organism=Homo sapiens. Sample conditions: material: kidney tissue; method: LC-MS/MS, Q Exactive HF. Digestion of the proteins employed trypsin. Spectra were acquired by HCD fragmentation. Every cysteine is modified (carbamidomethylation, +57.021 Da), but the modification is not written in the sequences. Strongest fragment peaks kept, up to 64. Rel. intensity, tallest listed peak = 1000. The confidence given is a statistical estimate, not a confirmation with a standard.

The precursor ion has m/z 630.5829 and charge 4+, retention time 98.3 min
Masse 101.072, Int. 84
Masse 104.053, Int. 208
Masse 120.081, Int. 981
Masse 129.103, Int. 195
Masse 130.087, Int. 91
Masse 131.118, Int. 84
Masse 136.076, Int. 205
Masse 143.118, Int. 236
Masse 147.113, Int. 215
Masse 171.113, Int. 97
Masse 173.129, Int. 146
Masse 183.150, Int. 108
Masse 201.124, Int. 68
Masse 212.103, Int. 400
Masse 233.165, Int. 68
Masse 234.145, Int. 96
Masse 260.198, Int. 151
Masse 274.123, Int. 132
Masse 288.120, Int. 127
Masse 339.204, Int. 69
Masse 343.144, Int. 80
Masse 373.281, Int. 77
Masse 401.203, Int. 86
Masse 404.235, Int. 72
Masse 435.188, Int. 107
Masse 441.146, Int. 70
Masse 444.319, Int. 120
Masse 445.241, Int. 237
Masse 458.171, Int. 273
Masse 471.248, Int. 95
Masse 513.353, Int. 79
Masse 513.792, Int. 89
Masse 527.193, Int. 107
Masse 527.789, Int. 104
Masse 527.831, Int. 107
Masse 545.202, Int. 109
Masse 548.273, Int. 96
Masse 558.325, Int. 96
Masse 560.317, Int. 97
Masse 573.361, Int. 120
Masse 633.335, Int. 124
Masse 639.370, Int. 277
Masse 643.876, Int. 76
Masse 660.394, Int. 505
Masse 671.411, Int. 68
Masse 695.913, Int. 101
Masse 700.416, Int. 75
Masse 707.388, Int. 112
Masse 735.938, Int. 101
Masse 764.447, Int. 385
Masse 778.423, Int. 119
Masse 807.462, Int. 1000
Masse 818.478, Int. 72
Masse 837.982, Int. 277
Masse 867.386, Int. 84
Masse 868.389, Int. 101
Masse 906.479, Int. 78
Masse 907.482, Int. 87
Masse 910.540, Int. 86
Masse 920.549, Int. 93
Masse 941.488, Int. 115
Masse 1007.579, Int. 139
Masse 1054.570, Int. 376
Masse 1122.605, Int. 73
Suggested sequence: LCNKPIQSLPNMDSIFSEALLK via the M+1 peak [highly likely]
Mods: only the fixed ones; Intensity explained: 62%; Cleavages seen: 14 of 21; Source protein: Peroxisomal bifunctional enzyme (EHHADH, Q08426); Taxon: Homo sapiens; Precursor neutral mass: 2518.302 Da (M+1 peak)
Fragment annotation: {"Imm-Q": 101.072, "Imm-M": 104.053, "Imm-F": 120.081, "y1-18": 129.103, "y1-17": 130.087, "y1": 147.113, "int. SL-28": 173.129, "int. SL": 201.124, "int. PN": 212.103, "y2": 260.198, "b2": 274.123, "int. SEA": 288.120, "int. PIQ": 339.204, "int. PNM": 343.144, "y3": 373.281, "int. SEAL": 401.203, "y7(2+)": 404.235, "int. FSEA": 435.188, "y4": 444.319, "int. PNMD": 458.171, "b8(2+)": 471.248, "b9(2+)": 527.789, "int. PNMDS": 545.202, "y5": 573.361, "b11(2+)": 633.335, "y6": 660.394, "y7": 807.462, "y8": 920.549, "b8": 941.488, "y9": 1007.579, "b9": 1054.570, "y10": 1122.605}